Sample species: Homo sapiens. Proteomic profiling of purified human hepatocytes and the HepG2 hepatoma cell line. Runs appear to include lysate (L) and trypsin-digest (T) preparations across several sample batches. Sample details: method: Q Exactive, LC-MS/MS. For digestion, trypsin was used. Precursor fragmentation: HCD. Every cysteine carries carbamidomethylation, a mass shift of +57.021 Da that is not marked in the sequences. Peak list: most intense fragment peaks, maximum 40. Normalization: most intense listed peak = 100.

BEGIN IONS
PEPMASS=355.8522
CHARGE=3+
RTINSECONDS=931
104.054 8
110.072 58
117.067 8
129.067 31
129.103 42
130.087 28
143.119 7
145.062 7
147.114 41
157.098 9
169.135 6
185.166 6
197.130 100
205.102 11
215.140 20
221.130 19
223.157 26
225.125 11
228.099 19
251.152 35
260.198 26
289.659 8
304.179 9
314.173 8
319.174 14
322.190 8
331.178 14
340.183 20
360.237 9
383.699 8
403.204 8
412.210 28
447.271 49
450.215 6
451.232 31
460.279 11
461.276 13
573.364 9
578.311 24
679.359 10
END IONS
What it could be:
- EIGSTMSGRK (99%)
Modifications: none
Formula: C42H76N14O16S
Share of listed intensity explained: 41%
From protein: Histone deacetylase complex subunit SAP18 (SAP18, O00422)
Location: 105-114
Order taken from the database: E1-I2, G8-R9
Fragment matches: 104.054 -> immonium M, 129.103 -> y1-H2O, 130.087 -> y1-NH3, 147.114 -> y1, 215.140 -> a2, 225.125 -> b2-H2O, 289.659 -> y5++, 331.178 -> y6-H2O++, 340.183 -> y6++, 360.237 -> y3, 383.699 -> y7++, 403.204 -> y8-H2O++, 412.210 -> y8++, 447.271 -> y4, 578.311 -> y5, 679.359 -> y6